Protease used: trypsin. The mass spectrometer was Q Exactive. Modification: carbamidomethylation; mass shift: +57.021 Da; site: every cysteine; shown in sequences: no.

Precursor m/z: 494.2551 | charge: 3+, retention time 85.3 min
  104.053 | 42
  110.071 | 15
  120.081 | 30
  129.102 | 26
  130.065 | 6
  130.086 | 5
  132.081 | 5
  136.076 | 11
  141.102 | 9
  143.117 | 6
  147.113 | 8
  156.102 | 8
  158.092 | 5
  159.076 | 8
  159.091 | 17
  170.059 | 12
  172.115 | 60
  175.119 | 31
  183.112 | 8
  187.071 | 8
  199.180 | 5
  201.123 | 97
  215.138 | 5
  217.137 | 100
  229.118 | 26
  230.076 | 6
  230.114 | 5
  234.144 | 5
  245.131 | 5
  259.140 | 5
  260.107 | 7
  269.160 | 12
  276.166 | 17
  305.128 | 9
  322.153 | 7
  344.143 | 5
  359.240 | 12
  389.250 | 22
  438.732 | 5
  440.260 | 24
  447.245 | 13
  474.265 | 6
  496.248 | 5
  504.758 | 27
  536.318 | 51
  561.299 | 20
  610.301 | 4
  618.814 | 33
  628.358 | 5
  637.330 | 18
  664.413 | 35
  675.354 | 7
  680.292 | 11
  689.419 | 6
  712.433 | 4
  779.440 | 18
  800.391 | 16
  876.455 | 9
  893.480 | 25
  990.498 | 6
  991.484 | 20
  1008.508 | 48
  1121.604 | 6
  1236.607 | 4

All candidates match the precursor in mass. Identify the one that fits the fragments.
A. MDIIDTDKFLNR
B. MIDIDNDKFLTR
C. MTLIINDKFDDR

Answer: B
Matched b and y ions stand at 8 for A, 14 for B and 2 for C.

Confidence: near certain
Matched peaks:
ion	m/z
imm M	104.05
imm F	120.08
y1-NH3+	158.09
y1+	175.12
internal ID-CO	201.12
internal LT	215.14
a2+	217.14
internal ID	229.12
internal DN	230.08
b2+	245.13
y2-NH3+	259.14
y2+	276.17
internal DID	344.14
y3+	389.25
y7-NH3++	438.73
y7++	447.25
y8-NH3++	496.25
y8++	504.76
y4+	536.32
y9++	561.30
y10-NH3++	610.30
y10++	618.81
y5+	664.41
y11++	675.35
y6+	779.44
y7-NH3+	876.46
y7+	893.48
y8-H2O+	990.50
y8-NH3+	991.48
y8+	1008.51